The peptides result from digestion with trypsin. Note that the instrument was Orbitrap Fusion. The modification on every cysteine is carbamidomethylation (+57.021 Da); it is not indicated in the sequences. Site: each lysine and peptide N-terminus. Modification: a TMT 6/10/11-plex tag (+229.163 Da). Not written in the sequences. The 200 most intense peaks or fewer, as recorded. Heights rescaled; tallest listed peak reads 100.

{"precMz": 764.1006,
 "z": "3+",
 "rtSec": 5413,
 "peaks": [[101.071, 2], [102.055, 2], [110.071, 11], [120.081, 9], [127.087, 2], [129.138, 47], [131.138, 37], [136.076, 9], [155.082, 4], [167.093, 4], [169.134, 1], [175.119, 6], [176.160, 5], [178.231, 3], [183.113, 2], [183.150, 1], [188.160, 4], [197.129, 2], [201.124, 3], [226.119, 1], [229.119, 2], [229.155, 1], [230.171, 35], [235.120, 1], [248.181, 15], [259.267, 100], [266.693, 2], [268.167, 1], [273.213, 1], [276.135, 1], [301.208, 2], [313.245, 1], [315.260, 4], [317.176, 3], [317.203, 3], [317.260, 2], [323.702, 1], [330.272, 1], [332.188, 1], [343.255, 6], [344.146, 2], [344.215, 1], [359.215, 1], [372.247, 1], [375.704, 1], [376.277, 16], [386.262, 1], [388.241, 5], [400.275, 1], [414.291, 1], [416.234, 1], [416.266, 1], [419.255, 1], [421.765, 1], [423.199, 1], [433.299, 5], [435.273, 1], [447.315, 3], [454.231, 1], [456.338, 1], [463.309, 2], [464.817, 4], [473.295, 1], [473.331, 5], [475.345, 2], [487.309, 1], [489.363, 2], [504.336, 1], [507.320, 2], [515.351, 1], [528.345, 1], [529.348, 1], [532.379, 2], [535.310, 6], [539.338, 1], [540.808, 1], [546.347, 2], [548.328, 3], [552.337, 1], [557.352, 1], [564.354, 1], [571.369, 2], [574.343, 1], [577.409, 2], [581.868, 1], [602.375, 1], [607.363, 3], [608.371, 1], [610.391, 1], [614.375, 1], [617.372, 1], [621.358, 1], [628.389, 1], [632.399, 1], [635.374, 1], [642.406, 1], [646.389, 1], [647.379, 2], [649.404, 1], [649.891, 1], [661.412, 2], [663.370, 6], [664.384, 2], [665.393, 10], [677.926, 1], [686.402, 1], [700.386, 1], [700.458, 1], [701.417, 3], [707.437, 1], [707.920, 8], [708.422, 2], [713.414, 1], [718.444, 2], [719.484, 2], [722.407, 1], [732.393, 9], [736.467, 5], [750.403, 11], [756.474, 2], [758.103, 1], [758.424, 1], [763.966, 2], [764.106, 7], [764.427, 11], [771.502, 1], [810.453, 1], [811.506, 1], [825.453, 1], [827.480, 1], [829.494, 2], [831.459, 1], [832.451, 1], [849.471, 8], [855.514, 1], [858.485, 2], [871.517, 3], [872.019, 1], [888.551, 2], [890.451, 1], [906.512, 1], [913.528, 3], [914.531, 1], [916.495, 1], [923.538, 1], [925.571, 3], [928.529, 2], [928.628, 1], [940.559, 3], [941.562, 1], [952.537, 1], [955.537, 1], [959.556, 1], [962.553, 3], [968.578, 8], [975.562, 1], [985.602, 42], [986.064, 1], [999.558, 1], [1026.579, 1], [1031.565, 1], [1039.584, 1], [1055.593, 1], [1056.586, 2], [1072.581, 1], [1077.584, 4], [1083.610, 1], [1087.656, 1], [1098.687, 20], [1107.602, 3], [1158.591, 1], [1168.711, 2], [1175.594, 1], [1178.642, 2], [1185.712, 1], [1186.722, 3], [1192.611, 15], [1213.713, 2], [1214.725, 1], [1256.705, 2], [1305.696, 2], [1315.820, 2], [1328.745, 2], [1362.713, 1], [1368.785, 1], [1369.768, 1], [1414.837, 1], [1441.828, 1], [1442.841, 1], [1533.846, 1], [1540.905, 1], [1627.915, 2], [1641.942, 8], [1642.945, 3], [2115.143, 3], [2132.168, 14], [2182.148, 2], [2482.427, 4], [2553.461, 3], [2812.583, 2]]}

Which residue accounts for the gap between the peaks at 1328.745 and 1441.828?
The gap comes to 113.083. The residue that fits is leucine or isoleucine (L/I), residue mass 113.084.

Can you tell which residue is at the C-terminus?
Residue: arginine (R).

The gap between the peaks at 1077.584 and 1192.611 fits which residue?
The two peaks differ by 115.027; this matches aspartate (D), residue mass 115.027.

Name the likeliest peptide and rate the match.
SAFQSVLDDIPGIGEKR, 99%

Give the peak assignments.
immonium Q = 101.071; immonium E = 102.055; immonium F = 120.081; reporter ion = 129.138; reporter ion = 131.138; y1+ = 175.119; intact tag = 230.171; y2++ = 266.693; internal-IPG = 268.167; b1+ = 317.203; internal-LDD = 344.146; b2+ = 388.241; y5++ = 416.266; internal-PGIGE = 454.231; y2-NH3+ = 515.351; y2+ = 532.379; b3+ = 535.310; y9++ = 607.363; a4+ = 635.374; b4+ = 663.370; y4-NH3+ = 701.417; y4+ = 718.444; a5+ = 722.407; b5-H2O+ = 732.393; b5+ = 750.403; precursor-H2O+++ = 758.103; precursor-NH3+++ = 758.424; precursor+++ = 764.106; b6-H2O+ = 831.459; b6-NH3+ = 832.451; b6+ = 849.471; y6-NH3+ = 871.517; y6+ = 888.551; b7+ = 962.553; y7-NH3+ = 968.578; y7+ = 985.602; b8+ = 1077.584; y8+ = 1098.687; b9+ = 1192.611; y9+ = 1213.713; y9+ isotope = 1214.725; b10+ = 1305.696; y10+ = 1328.745; y11+ = 1441.828; y11+ isotope = 1442.841; y12+ = 1540.905; y13+ = 1627.915

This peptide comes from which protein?
UvrABC system protein C (uvrC, P14951), residues 533 to 549.

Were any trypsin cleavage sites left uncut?
The missed-cleavage count is 1, with no cut after K16.